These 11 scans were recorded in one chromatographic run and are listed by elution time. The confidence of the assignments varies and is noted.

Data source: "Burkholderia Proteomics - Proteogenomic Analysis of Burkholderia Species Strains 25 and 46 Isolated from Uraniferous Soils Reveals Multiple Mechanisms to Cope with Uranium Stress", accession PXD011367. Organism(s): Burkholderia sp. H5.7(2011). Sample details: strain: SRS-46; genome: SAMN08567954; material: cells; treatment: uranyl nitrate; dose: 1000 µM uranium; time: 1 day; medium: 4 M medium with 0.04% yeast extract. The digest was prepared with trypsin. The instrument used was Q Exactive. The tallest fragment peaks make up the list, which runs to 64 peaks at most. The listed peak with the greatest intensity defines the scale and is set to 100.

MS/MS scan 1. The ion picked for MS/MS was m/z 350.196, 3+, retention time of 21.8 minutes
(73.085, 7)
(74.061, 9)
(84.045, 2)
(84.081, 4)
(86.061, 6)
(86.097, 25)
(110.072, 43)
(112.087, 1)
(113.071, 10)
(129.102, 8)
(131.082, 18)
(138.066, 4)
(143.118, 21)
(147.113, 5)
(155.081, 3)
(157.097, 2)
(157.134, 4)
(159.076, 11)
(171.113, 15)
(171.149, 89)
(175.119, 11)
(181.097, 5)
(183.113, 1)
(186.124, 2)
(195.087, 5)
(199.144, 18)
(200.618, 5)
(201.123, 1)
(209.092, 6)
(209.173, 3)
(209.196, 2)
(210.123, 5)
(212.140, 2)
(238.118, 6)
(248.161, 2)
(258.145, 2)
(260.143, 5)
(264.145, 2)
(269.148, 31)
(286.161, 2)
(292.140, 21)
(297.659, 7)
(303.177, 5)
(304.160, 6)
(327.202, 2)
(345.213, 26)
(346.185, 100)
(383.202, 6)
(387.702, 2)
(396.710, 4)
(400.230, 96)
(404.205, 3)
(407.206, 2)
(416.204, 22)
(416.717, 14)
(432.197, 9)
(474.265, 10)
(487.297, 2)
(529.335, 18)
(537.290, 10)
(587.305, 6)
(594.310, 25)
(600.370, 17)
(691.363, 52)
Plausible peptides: {"VVGTPGHPGAR isolated at M+1": 0.99}
Peaks accounted for: imm(T) at 74.06 | imm(H) at 110.07 | imm(R-NH3) at 112.09 | int VG-CO at 129.10 | int GT-CO at 131.08 | int PG at 155.08 | int VG at 157.10 | int GT at 159.08 | a2 at 171.15 | y1 at 175.12 | int GH at 195.09 | b2 at 199.14 | y4²⁺ at 200.62 | int VGT at 258.15 | y5²⁺ at 269.15 | int PGH at 292.14 | y6²⁺ at 297.66 | y3 at 303.18 | y7²⁺ at 346.19 | y4-NH3 at 383.20 | y8-H2O²⁺ at 387.70 | y8²⁺ at 396.71 | y4 at 400.23 | y5 at 537.29 | y6 at 594.31 | y7 at 691.36

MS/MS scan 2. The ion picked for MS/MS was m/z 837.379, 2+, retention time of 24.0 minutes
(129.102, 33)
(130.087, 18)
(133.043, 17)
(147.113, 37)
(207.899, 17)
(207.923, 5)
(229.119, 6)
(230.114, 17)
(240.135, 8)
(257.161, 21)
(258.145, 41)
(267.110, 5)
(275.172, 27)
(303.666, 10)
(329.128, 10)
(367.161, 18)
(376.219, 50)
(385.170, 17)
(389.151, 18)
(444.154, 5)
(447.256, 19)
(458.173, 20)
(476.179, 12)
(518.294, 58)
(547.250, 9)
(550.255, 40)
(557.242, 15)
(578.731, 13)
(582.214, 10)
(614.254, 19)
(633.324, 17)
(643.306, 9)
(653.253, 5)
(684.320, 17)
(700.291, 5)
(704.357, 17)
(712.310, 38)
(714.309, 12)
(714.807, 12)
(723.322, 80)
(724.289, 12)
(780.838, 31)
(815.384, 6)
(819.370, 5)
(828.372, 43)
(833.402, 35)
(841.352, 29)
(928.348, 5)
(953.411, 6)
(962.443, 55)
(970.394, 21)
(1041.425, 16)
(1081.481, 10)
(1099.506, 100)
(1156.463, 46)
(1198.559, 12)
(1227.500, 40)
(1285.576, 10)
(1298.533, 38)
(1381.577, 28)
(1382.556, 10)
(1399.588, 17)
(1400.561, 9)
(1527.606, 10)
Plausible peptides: unassigned

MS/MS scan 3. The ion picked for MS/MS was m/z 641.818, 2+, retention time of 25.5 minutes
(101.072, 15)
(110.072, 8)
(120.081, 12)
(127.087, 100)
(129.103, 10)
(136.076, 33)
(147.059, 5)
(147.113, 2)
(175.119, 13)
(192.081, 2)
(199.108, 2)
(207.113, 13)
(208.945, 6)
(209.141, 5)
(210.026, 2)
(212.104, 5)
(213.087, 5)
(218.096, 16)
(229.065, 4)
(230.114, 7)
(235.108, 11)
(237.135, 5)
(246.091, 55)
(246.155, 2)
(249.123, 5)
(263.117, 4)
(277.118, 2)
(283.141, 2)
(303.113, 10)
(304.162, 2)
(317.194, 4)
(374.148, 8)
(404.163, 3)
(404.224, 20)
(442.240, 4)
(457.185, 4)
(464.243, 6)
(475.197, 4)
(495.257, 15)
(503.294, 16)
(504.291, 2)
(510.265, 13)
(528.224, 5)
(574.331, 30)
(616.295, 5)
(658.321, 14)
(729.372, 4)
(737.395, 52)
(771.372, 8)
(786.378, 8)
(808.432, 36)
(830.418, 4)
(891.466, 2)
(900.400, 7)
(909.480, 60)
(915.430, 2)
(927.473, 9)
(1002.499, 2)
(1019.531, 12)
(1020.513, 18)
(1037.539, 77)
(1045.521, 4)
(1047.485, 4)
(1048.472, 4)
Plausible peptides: {"(+43.01)-AMQTAYAVSAAR": 0.45}
Peaks accounted for: imm(Q) at 101.07 | imm(Y) at 136.08 | y1 at 175.12 | int AY-CO at 207.11 | int QT-H2O at 212.10 | a2 at 218.10 | int QT at 230.11 | int AY at 235.11 | b2 at 246.09 | y2 at 246.16 | y3 at 317.19 | b3 at 374.15 | y4 at 404.22 | b4-H2O at 457.19 | b4 at 475.20 | y5 at 503.29 | y10-H2O²⁺ at 510.27 | b5-H2O at 528.22 | y6 at 574.33 | y7 at 737.40 | y8 at 808.43 | y9-H2O at 891.47 | y9 at 909.48 | y10-H2O at 1019.53 | y10-NH3 at 1020.51 | y10 at 1037.54

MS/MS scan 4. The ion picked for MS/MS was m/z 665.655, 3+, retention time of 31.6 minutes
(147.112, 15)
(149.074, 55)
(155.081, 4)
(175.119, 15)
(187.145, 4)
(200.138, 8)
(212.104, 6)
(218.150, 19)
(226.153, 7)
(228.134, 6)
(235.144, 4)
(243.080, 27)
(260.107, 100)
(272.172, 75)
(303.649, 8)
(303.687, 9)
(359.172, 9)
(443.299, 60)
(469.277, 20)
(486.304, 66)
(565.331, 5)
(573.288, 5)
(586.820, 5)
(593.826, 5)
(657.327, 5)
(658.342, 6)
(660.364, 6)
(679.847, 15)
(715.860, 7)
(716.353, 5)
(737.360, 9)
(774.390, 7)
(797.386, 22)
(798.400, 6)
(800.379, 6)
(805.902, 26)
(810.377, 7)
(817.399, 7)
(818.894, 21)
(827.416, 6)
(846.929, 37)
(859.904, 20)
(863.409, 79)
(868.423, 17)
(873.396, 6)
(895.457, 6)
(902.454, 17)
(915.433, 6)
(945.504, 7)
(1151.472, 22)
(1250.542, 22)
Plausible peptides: {"MQVYDGENLKDTDPK(+43.01)AK": 0.85}
Peaks accounted for: y1 at 147.11 | y2-H2O at 200.14 | y2 at 218.15 | y4-NH3²⁺ at 235.14 | b2-NH3 at 243.08 | b2 at 260.11 | b3 at 359.17 | y4-NH3 at 469.28 | y4 at 486.30 | y10²⁺ at 586.82 | y12²⁺ at 679.85 | y13²⁺ at 737.36 | y7-NH3 at 800.38 | y14-NH3²⁺ at 810.38 | y7 at 817.40 | y14²⁺ at 818.89 | y15-NH3²⁺ at 859.90 | y15²⁺ at 868.42 | y8 at 945.50

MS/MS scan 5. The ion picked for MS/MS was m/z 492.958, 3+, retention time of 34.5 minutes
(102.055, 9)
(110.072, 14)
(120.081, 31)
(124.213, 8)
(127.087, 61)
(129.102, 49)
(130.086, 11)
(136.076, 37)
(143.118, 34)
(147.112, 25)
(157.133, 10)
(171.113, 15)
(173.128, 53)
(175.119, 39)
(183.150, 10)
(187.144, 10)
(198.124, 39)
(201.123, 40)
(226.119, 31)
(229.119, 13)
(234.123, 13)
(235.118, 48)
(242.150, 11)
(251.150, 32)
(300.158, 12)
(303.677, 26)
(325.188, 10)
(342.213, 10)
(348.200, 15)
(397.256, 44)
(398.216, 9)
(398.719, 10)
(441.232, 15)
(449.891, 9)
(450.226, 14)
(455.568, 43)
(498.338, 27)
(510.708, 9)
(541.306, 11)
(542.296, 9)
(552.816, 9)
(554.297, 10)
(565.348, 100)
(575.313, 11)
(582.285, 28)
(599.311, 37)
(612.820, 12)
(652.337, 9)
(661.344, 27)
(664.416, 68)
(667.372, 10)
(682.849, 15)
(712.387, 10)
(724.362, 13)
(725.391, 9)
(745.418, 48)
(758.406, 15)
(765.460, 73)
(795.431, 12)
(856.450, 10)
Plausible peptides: {"(+43.01)-KAVEAGLTVAPHIK": 0.60, "K(+43.01)AVEAGLTVAPHIK": 0.20}
Peaks accounted for for the leading candidate: imm(E) at 102.06 | imm(H) at 110.07 | y1-H2O at 129.10 | y1-NH3 at 130.09 | y1 at 147.11 | b2-NH3 at 226.12 | int AGL at 242.15 | b6²⁺ at 300.16 | b3-NH3 at 325.19 | b3 at 342.21 | int PHI at 348.20 | y3 at 397.26 | b8-H2O²⁺ at 398.22 | b8-NH3²⁺ at 398.72 | b5 at 542.30 | y5 at 565.35 | b6-NH3 at 582.29 | b6 at 599.31 | y6 at 664.42 | b7 at 712.39 | y7 at 765.46 | b8-H2O at 795.43

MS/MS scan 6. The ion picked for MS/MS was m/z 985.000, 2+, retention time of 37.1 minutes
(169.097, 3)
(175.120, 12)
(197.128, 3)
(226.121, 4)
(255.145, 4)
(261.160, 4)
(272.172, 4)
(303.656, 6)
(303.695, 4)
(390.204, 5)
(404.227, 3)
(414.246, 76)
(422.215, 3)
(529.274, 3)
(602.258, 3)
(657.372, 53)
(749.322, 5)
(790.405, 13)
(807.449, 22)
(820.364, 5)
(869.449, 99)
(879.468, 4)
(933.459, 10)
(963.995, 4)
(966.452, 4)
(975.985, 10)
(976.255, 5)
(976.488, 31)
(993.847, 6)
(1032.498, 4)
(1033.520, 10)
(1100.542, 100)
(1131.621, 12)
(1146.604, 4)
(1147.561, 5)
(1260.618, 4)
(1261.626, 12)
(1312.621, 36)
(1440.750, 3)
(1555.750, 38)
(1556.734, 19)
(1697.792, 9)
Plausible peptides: {"IFEVYRYD(+14.02)PDKDAAPR": 0.55, "IFEVYR(+14.02)YDPDKDAAPR": 0.35}
Peaks accounted for for the leading candidate: int AP at 169.10 | y1 at 175.12 | y2-NH3 at 255.15 | b2 at 261.16 | y2 at 272.17 | b3 at 390.20 | y4 at 414.25 | y5 at 529.27 | y6 at 657.37 | y13²⁺ at 790.41 | y8 at 869.45 | precursor-H2O²⁺ at 975.99 | precursor-NH3²⁺ at 976.49 | b8 at 1100.54 | b10 at 1312.62 | b12 at 1555.75

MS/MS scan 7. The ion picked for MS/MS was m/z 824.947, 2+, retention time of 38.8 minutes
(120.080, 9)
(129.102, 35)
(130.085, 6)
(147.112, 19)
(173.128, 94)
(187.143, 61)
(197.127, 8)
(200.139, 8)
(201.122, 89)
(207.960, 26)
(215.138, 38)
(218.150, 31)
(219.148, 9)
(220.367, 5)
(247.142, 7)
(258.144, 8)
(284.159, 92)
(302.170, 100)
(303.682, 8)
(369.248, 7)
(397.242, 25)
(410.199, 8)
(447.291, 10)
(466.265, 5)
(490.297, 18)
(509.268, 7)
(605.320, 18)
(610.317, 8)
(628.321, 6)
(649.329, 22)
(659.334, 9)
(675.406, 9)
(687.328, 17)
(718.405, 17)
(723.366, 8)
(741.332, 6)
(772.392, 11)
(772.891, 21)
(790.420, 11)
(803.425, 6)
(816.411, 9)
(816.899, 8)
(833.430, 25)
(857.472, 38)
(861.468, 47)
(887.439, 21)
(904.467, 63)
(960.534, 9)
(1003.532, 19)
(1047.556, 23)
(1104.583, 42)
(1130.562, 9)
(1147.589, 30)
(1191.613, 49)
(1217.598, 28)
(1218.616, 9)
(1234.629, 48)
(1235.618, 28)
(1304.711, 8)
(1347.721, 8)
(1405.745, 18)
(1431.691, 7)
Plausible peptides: {"TVTLSGSVADLDTK(+43.01)AK": 0.85}
Peaks accounted for: y1-H2O at 129.10 | y1-NH3 at 130.09 | y1 at 147.11 | a2 at 173.13 | int TL-CO at 187.14 | int TL-H2O at 197.13 | y2-H2O at 200.14 | b2 at 201.12 | int TL at 215.14 | y2 at 218.15 | int LSG at 258.14 | b3-H2O at 284.16 | b3 at 302.17 | b4-H2O at 397.24 | y4 at 490.30 | y5 at 605.32 | b7-H2O at 628.32 | y6 at 718.41 | y7-NH3 at 816.41 | y7 at 833.43 | y8-NH3 at 887.44 | y8 at 904.47 | y9 at 1003.53 | y11-NH3 at 1130.56 | y11 at 1147.59 | y12-NH3 at 1217.60 | y12 at 1234.63 | y13 at 1347.72

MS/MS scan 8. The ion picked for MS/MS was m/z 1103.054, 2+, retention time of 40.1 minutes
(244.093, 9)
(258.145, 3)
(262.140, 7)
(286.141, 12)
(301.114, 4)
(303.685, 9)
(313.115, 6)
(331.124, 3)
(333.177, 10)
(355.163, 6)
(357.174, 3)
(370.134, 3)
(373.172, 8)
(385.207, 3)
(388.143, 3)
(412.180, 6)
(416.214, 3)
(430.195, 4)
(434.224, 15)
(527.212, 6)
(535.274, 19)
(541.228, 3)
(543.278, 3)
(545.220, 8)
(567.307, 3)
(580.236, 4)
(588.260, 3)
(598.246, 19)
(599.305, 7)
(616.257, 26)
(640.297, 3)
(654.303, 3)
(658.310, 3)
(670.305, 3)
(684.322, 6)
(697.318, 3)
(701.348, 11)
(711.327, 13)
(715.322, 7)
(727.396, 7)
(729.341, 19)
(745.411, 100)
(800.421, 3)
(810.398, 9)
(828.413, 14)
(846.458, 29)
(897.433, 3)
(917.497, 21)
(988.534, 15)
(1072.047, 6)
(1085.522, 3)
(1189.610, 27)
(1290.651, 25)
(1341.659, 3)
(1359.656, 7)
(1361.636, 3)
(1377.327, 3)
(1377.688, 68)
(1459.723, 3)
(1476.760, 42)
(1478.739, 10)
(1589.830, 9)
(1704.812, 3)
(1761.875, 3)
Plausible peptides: {"ADGSLD(+57.02)IVSTSNAATPLTTADK": 0.35, "AD(+57.02)GSLDIVSTSNAATPLTTADK": 0.35, "(+57.02)-ADGSLDIVSTSNAATPLTTADK": 0.05}
Peaks accounted for for the leading candidate: b3 at 244.09 | int GSL at 258.15 | y2 at 262.14 | int LD(+57.02) at 286.14 | b4-H2O at 313.12 | b4 at 331.12 | y3 at 333.18 | int SLD(+57.02)-H2O at 355.16 | int SLD(+57.02) at 373.17 | int D(+57.02)IV at 385.21 | y4-H2O at 416.21 | int GSLD(+57.02) at 430.20 | y4 at 434.22 | y5 at 535.27 | y11-NH3²⁺ at 543.28 | a6 at 588.26 | b6-H2O at 598.25 | int PLTTAD at 599.31 | b6 at 616.26 | a7 at 701.35 | b7-H2O at 711.33 | y7-H2O at 727.40 | b7 at 729.34 | y7 at 745.41 | a8 at 800.42 | b8-H2O at 810.40 | b8 at 828.41 | y8 at 846.46 | b9-H2O at 897.43 | y9 at 917.50 | y10 at 988.53 | b11-H2O at 1085.52 | y12 at 1189.61 | y13 at 1290.65 | b14 at 1359.66 | y14 at 1377.69 | y15-NH3 at 1459.72 | y15 at 1476.76 | y16 at 1589.83 | y17 at 1761.88

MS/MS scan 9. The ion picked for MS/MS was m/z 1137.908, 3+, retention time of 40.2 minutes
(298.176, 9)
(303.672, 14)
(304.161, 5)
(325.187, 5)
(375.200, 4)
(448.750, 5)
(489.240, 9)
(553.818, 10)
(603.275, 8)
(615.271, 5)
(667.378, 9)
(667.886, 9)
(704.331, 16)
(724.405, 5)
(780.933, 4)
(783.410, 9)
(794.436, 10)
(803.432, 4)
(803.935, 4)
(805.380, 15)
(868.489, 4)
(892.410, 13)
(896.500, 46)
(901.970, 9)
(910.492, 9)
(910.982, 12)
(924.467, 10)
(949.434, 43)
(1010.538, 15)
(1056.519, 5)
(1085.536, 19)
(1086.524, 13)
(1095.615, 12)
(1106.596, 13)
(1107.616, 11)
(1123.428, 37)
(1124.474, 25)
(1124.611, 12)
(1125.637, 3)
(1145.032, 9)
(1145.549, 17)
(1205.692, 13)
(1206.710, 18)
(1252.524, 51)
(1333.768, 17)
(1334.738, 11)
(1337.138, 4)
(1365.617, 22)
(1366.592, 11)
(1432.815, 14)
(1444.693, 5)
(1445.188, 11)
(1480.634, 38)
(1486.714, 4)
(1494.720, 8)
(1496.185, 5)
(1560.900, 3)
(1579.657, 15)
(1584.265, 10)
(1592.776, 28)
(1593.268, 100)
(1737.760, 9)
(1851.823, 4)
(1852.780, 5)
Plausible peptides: {"NIPVTSQNRIPLVQNGTVDIEC(+71.04)GSTTNNAER": 0.75}
Peaks accounted for: int PVT at 298.18 | y2 at 304.16 | b3 at 325.19 | y3 at 375.20 | y4 at 489.24 | y5 at 603.28 | b12²⁺ at 667.38 | b12²⁺ isotope at 667.89 | y6 at 704.33 | b14²⁺ at 780.93 | y7 at 805.38 | y8 at 892.41 | y9 at 949.43 | b9 at 1010.54 | b10-NH3 at 1106.60 | y21²⁺ at 1145.03 | y11 at 1252.52 | b12 at 1333.77 | y12 at 1365.62 | b13 at 1432.82 | y13 at 1480.63 | y27²⁺ at 1494.72 | b14 at 1560.90 | y29-NH3²⁺ at 1584.27 | y29²⁺ at 1592.78 | y29²⁺ isotope at 1593.27 | y16 at 1737.76 | y17 at 1851.82

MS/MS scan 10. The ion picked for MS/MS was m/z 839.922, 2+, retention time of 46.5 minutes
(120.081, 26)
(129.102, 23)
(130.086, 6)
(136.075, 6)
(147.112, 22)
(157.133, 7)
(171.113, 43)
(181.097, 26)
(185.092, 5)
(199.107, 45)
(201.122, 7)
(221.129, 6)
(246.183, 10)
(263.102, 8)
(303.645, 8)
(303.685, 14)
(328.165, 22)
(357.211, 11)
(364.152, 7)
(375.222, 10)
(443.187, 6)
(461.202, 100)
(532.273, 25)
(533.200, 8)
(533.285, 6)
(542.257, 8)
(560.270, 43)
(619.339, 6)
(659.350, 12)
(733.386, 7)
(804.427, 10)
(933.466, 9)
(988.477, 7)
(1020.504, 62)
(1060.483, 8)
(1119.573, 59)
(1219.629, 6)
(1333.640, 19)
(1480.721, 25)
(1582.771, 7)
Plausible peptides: unidentified

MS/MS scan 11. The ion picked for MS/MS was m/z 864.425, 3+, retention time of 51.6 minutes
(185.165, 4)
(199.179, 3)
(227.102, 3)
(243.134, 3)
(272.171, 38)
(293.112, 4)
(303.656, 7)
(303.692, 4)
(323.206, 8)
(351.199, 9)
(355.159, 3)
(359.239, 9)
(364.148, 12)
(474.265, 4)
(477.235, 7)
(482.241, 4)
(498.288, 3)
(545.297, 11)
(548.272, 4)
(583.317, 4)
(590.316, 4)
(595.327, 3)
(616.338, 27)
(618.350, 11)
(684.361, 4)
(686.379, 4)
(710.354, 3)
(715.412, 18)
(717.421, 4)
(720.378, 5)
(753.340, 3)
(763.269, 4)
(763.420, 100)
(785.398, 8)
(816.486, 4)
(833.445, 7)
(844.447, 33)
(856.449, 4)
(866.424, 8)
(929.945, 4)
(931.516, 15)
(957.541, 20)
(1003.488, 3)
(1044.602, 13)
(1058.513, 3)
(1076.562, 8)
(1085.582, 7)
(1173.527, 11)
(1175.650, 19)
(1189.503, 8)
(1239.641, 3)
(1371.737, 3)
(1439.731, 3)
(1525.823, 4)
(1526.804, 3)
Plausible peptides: {"YEAILASSDGGSPEQQLEVAADALR isolated at M+1": 0.99}
Peaks accounted for: b2 at 293.11 | int PEQ at 355.16 | y3 at 359.24 | b3 at 364.15 | y4 at 474.27 | b4 at 477.24 | y5 at 545.30 | b5 at 590.32 | y6 at 616.34 | y7 at 715.41 | y13²⁺ at 720.38 | y8 at 844.45 | y9 at 957.54 | y10 at 1085.58 | y13 at 1439.73 | y14 at 1526.80